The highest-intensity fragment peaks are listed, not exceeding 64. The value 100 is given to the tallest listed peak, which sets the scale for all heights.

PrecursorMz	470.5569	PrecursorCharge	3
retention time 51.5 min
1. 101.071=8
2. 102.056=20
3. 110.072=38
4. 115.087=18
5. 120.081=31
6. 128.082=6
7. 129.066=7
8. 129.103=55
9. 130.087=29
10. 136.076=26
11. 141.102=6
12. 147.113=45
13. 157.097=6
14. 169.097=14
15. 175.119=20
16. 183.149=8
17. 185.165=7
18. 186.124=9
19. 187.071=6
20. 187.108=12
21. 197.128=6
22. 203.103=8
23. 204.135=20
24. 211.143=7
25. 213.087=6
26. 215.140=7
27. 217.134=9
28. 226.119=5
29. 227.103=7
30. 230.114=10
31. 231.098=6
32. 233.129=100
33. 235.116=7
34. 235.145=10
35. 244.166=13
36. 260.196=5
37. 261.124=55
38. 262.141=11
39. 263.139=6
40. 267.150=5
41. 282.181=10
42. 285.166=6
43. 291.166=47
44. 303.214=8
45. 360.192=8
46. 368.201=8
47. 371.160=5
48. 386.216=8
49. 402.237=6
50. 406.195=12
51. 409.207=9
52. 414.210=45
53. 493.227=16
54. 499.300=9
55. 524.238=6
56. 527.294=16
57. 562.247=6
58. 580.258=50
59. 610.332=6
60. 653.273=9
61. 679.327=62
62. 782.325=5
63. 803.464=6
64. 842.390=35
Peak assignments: 102.056 imm. E, 120.081 imm. F, 129.103 y1-18, 130.087 y1-17, 147.113 y1, 262.141 y2, 285.166 b3, 386.216 a4, 409.207 y3, 414.210 b4, 499.300 a5, 524.238 y4, 527.294 b5, 610.332 b6-18, 653.273 y5, 782.325 y6
Match: RAGELTEEDFDK
Confidence: 99%
Chemical formula: C59H92N16O24
Theoretical neutral mass: 1408.6470 Da
Matched intensity: 29%
Cleavages seen: 9 of 11
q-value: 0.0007
Protein's organism: Caenorhabditis elegans
Precursor neutral mass: 1408.649 Da

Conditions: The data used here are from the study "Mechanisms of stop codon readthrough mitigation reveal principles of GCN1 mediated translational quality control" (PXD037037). Species listed for the study: Caenorhabditis elegans and Homo sapiens. The proteins had been digested by trypsin. Which instrument and fragmentation? Q Exactive HF and HCD.